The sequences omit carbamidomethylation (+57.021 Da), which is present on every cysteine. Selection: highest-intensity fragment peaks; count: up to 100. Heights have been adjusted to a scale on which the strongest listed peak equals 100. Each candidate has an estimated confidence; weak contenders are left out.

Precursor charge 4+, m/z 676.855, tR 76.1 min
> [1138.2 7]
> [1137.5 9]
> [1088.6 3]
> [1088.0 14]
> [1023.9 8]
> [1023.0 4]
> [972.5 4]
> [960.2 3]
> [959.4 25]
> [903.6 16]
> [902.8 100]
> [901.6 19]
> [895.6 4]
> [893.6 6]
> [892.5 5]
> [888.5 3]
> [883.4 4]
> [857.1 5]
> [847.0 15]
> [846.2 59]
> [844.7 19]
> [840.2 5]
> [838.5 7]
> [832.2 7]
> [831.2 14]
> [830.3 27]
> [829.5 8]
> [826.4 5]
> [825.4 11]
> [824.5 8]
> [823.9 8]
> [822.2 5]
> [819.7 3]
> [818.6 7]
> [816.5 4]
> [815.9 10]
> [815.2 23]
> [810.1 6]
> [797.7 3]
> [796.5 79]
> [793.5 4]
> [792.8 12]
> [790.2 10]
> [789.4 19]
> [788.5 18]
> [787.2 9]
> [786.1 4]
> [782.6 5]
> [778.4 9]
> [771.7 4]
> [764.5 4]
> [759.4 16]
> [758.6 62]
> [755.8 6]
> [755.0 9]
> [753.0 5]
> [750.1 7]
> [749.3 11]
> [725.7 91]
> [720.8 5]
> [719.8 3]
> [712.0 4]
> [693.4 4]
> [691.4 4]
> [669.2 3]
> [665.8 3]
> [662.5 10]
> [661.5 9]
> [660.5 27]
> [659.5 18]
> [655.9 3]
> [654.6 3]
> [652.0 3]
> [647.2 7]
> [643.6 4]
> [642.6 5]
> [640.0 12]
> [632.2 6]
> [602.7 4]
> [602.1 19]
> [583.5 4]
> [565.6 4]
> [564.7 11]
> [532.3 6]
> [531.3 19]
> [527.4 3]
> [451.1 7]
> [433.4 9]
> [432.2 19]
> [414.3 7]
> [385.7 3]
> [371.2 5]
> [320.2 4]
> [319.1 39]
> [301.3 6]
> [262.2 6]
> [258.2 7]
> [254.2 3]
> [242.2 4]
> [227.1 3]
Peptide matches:
#1 ACPGHIAEHIDFTQLIIQEVLGSR - confident
Modifications: only the fixed ones
Explained intensity: 55%
Bond coverage: 10 of 23
Source protein: Uncharacterized protein (Tb11.01.2370, Q383L9)
Position in protein: 187-210
Organism: Trypanosoma brucei
What each peak is: b16²⁺ at 902.8 | b13²⁺ or b19³⁺ at 725.7 | b21³⁺ at 796.5 | b20³⁺ at 758.6 | b15²⁺ at 846.2 | y3 at 319.1 | y6 at 660.5 | b17²⁺ at 959.4 | y5 at 531.3 | b14²⁺ at 789.4 | y8 at 901.6 | y4 at 432.2 | y7 at 788.5 | b19²⁺ at 1088.0 | b17³⁺ at 640.0 | y22³⁺ at 825.4 | y10²⁺ or b15³⁺ at 564.7 | y6 isotope at 661.5 | b20²⁺ at 1137.5 | y4-H2O at 414.3 | y5 isotope at 532.3 | y14²⁺ at 810.1

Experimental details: The origin of the sample is Trypanosoma brucei brucei TREU927. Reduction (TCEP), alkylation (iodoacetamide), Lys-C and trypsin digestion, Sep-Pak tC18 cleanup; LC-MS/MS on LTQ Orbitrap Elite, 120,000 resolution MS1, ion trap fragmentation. Sample conditions: strain: TREU927; material: affinity-purified mitoribosomal small subunit assembly intermediate. Enzymatic digestion was performed using trypsin. Measured on LTQ Orbitrap Elite. Fragment masses are of low resolution, good to about 0.5 m/z.